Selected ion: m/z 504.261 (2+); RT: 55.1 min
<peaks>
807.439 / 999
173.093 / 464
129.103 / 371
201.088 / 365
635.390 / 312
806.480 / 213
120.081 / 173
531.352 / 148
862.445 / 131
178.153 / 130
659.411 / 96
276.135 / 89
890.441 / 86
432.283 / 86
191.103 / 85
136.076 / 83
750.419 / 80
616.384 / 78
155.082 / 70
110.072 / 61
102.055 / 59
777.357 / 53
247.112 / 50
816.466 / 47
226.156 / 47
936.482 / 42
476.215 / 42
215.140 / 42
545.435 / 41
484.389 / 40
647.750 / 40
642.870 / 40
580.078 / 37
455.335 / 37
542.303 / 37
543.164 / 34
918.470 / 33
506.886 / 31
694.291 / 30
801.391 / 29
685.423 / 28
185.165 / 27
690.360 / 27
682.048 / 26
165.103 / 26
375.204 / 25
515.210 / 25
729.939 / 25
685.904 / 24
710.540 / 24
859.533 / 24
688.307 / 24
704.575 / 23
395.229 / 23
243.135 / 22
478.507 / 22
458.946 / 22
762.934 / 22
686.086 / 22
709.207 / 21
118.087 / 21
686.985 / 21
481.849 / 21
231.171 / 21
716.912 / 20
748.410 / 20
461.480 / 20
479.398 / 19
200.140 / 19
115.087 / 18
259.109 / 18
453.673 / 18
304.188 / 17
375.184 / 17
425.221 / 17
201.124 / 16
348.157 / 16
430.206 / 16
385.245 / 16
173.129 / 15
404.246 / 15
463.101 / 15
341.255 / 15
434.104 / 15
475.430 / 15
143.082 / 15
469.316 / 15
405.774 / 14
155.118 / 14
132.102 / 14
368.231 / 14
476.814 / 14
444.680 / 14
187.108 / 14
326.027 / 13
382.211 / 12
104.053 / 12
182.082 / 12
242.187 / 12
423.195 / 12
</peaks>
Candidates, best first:
#1 AEGDTRFLV [0.99]
PTMs: none; Calculated monoisotopic mass: 1006.5084 Da; Intensity explained: 47%; Backbone bonds with an ion: 6 of 8; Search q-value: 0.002; Taxon: Homo sapiens; Precursor neutral mass: 1006.507 Da; Order not shown by the fragments: T5-F7
Annotated peaks:
- Imm-E, 102.055
- y1, 118.087
- Imm-F, 120.081
- a2, 173.093
- b2, 201.088
- y2, 231.171
- internal GDTR, 430.206
- y5, 635.390
- y6, 750.419
- b7, 777.357
- y7, 807.439
- a8, 862.445
- b8, 890.441
- y8-H2O, 918.470
- y8, 936.482

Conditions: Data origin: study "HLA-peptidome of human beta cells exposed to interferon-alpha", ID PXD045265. Sampled organism(s): Homo sapiens. Sample details: strain: ECN90 beta-cell line; material: pancreatic beta cells; treatment: interferon-alpha; fraction: even HPLC fractions pool. Undigested sample; no protease applied. Analysis was carried out on Q Exactive HF.